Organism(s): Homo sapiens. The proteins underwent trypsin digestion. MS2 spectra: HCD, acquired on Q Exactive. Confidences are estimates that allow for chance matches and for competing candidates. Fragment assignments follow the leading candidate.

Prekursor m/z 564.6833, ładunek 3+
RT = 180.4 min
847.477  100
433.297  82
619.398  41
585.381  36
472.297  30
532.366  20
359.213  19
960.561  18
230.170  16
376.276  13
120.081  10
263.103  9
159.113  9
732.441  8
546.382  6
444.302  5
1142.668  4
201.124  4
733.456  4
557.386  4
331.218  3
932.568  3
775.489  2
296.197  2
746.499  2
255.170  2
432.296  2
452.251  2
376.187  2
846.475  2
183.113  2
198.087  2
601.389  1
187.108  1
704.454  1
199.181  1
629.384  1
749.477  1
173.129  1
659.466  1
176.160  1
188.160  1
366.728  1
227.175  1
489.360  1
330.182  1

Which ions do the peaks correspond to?
y1 = 376.28 | y2 = 433.30 | y3 = 532.37 | y4 = 619.40 | b1 = 359.21 | b2 = 472.30 | b3 = 585.38 | b5 = 847.48 | b6 = 960.56 | y4-H2O = 601.39 | b8-H2O = 1142.67 | a1 = 331.22 | a2 = 444.30 | a3 = 557.39 | a6 = 932.57 | int. SV-CO = 159.11 | int. LS-CO = 173.13 | int. LS-H2O = 183.11 | int. SV = 187.11 | int. II-CO = 199.18 | int. LS = 201.12 | int. II = 227.18 | int. FD = 263.10 | int. IFD = 376.19 | Imm-F = 120.08 | whole tag = 230.17

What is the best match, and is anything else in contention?
(tmt)-EIIFDLLSVGK(tmt)
Confidence in the match: 0.99
Could also be: n/a

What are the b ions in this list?
b1, b2, b3, b5 and b6.